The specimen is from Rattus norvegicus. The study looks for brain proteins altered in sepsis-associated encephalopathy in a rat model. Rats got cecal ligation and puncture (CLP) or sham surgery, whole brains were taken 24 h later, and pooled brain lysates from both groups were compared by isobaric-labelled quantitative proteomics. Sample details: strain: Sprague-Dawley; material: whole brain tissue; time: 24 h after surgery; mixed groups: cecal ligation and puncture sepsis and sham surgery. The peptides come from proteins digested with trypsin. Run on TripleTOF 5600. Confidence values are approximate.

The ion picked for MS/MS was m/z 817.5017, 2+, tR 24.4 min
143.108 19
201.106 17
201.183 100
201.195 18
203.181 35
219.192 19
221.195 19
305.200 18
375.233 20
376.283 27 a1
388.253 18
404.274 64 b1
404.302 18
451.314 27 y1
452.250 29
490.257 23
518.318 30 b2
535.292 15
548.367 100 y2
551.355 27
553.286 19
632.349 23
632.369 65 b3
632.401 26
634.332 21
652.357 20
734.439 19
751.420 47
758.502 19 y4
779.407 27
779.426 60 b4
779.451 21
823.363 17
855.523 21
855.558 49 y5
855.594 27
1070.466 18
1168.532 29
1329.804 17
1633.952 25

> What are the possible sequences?
[+304.2054]-VNNFPPLPK[+304.2054] - 0.99

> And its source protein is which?
Secretory carrier-associated membrane protein 5 (Scamp5, Q9JKE3), residues 5 to 13.